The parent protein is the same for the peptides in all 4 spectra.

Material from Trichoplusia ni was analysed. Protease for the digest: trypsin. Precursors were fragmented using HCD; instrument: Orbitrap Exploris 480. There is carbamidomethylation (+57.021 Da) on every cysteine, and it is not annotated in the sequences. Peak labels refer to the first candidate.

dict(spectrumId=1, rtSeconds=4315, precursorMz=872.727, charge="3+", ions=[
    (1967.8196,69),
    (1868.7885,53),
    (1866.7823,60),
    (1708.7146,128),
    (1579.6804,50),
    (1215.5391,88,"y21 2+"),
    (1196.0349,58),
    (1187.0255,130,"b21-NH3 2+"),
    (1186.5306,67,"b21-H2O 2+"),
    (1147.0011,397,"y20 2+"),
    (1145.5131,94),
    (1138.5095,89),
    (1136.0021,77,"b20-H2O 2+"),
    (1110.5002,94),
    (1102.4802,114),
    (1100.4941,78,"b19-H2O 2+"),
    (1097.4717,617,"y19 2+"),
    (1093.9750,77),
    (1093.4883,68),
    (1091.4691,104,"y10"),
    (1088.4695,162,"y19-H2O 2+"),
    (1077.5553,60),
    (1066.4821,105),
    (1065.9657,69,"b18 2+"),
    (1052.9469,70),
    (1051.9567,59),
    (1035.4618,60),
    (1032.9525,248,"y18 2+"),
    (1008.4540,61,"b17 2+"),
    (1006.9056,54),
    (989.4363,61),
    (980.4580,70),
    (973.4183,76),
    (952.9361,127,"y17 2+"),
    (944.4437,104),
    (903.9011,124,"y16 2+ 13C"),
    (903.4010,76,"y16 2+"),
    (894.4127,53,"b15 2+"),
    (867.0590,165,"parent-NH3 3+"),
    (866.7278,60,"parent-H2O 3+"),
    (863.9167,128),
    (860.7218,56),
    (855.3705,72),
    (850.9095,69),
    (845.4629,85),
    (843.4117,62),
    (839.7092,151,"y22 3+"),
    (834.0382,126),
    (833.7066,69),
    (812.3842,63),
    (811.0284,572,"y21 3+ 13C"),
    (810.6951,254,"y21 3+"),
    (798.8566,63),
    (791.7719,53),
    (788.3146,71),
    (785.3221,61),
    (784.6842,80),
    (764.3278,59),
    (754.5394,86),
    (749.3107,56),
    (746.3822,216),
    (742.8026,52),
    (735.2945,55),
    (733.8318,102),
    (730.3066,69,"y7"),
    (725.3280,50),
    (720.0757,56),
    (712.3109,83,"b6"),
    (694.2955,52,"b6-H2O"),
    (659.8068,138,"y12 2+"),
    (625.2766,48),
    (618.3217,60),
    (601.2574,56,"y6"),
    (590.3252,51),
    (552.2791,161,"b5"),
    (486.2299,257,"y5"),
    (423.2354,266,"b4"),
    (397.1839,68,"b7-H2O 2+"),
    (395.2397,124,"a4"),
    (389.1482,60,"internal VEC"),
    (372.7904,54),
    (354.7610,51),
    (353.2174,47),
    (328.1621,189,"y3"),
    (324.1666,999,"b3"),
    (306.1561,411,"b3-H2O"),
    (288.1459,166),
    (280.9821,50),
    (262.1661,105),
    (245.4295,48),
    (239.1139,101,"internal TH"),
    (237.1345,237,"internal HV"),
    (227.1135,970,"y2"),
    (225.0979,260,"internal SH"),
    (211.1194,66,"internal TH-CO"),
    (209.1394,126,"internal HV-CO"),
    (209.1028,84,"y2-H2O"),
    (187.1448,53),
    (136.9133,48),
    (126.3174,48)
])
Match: VSHVECVTQEEARDFVEDSATHA, probability 99%

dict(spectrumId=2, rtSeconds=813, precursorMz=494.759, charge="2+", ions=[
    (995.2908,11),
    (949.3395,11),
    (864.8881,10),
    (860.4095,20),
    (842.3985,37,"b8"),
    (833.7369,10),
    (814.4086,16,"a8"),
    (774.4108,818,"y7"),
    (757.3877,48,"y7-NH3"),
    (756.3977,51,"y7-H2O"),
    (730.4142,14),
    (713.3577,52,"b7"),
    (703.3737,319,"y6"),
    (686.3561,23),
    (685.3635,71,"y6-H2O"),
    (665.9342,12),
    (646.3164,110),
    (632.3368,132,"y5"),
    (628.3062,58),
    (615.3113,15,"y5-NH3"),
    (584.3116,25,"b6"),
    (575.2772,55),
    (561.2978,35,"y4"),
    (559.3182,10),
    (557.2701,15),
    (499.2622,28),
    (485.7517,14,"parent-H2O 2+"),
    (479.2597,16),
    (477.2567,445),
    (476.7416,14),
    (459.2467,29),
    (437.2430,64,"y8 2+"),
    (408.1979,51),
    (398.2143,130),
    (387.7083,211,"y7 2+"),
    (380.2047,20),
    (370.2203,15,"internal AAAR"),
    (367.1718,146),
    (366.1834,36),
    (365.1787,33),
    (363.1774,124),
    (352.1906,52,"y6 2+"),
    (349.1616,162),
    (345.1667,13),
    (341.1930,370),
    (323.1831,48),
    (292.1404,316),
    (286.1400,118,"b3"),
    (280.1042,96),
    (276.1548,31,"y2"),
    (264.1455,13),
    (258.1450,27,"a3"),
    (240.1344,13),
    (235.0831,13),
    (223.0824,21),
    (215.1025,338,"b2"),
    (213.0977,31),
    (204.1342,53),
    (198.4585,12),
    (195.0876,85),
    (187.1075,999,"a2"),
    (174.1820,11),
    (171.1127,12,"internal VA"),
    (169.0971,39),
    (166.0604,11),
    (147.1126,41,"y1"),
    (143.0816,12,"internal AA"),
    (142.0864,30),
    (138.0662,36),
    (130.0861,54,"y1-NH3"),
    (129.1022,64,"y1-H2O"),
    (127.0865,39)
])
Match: DVAAAREEK, probability 99%

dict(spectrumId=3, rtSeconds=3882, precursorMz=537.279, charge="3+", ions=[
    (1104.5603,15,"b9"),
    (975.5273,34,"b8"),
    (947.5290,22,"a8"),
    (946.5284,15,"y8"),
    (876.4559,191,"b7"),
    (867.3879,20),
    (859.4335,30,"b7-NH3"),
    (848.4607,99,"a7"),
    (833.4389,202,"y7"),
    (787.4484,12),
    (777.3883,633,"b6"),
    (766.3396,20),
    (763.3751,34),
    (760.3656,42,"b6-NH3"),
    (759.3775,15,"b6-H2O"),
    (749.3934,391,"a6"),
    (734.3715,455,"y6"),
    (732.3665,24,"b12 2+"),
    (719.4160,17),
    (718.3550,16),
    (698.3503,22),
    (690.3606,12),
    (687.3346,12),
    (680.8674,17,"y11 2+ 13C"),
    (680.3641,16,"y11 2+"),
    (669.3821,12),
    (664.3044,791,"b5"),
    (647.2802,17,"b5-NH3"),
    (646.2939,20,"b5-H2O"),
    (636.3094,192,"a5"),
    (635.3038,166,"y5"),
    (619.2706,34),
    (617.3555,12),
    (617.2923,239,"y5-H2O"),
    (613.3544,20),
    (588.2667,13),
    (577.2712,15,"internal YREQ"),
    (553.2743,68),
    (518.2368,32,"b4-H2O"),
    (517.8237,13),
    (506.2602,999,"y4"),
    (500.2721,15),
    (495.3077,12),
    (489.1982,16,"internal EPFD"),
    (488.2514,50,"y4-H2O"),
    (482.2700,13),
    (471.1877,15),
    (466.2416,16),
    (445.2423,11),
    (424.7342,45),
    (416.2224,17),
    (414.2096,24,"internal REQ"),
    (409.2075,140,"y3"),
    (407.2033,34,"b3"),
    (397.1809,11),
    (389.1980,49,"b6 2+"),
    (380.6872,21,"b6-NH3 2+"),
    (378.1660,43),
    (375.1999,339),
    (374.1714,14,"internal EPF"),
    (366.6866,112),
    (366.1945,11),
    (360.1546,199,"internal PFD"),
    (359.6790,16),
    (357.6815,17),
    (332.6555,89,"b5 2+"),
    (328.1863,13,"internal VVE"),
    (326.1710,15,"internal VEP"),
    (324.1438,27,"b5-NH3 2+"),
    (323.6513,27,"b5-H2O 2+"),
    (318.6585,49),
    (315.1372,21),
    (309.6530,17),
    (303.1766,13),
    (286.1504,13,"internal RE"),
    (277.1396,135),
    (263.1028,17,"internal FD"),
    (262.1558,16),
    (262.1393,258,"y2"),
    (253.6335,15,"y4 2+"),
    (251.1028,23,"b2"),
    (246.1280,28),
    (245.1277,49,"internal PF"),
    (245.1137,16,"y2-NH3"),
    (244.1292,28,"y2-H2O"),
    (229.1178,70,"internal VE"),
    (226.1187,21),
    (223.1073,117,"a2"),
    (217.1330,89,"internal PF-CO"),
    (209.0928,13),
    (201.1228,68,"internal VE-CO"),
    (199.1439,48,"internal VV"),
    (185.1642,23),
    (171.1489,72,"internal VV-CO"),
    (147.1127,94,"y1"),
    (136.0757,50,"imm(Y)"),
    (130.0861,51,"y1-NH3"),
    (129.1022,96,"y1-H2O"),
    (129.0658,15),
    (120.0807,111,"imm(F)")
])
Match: SYREQIVVEPFDK, probability 99%

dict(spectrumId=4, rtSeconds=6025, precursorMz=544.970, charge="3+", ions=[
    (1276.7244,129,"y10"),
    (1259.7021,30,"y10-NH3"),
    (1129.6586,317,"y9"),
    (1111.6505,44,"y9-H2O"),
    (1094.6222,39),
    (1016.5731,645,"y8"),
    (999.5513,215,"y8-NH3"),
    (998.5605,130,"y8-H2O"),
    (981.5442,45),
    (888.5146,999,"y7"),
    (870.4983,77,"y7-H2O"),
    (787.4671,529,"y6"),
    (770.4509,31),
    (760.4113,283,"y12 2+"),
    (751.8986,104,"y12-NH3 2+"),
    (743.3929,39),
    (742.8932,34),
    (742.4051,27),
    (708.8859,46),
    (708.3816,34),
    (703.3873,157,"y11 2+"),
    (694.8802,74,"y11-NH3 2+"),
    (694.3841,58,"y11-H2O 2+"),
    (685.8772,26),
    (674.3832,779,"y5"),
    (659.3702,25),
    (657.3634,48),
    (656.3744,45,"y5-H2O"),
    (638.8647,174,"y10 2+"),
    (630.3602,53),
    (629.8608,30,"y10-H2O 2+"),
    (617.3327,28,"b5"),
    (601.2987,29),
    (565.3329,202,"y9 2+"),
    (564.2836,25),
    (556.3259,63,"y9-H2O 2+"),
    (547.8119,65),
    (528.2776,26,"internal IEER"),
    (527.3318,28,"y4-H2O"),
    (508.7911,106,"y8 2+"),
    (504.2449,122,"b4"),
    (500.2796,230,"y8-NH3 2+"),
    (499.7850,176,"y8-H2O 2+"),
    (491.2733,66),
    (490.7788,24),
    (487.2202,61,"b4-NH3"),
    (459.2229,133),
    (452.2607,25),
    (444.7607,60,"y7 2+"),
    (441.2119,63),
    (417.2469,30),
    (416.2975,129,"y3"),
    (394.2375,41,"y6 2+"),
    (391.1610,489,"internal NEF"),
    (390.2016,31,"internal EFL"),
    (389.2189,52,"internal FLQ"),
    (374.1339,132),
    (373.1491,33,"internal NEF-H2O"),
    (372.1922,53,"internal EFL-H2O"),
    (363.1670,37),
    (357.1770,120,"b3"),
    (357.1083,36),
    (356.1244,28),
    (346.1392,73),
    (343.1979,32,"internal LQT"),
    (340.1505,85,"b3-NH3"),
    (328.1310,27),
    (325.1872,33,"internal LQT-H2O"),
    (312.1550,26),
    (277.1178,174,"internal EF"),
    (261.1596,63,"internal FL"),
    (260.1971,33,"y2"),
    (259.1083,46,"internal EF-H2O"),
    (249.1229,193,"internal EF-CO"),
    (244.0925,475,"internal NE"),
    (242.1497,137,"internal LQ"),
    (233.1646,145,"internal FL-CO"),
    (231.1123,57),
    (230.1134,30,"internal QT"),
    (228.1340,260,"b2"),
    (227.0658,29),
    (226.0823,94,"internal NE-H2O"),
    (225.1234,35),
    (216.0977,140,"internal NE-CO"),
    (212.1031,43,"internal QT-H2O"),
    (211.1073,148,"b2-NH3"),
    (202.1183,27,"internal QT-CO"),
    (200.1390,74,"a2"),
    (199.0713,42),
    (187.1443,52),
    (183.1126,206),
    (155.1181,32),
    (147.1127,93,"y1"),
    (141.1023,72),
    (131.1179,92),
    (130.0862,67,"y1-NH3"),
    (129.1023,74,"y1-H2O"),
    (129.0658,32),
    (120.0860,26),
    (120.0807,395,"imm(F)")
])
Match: INEFLQTIEERLK, probability 99%

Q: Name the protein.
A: Structural maintenance of chromosomes protein (LOC113505843, A0A7E5WUG4).

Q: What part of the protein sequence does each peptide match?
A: SYREQIVVEPFDK (13-25), INEFLQTIEERLK (189-201), DVAAAREEK (280-288), VSHVECVTQEEARDFVEDSATHA (1181-1203).

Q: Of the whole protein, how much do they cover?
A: The protein has 1203 residues and they cover 58 of them (5%).